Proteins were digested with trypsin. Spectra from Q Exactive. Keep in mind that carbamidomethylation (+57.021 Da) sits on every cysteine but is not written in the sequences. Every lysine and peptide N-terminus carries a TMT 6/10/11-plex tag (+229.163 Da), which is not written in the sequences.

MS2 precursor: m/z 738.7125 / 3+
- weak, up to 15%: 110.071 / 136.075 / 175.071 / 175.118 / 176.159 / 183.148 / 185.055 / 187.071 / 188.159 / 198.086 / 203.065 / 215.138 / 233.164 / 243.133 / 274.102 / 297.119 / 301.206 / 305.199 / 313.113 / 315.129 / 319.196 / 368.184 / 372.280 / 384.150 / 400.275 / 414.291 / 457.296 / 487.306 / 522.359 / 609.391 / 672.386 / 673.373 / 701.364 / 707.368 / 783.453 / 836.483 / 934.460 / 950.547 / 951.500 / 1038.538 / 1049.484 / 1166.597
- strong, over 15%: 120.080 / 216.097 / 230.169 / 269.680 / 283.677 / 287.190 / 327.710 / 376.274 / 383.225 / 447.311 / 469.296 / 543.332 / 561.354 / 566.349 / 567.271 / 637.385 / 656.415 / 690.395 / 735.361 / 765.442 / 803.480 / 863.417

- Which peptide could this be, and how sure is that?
  GLS[+79.9663]PAQADSQFLENAK (0.99)

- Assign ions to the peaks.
  Imm-F 120.08, int. DS-CO 175.07, int. DS-H2O 185.06, int. AD 187.07, int. SQ-H2O 198.09, int. DS 203.07, int. LE-CO 215.14, int. SQ 216.10, tag ion 230.17, int. LE 243.13, int. ADS 274.10, b1 287.19, int. QAD 315.13, a2 372.28, y1 376.27, b2 400.28, y2 447.31, b3-H3PO4 469.30, y3 561.35, b4-H3PO4 566.35, b3 567.27, b5-H3PO4 637.39, y4-H2O 672.39, y4-NH3 673.37, y4 690.40, a5 707.37, b5 735.36, b6-H3PO4 765.44, y5 803.48, b7-H3PO4 836.48, b6 863.42, b7 934.46, y6 950.55, b8-H3PO4 951.50, b9-H3PO4 1038.54, b8 1049.48, b10-H3PO4 1166.60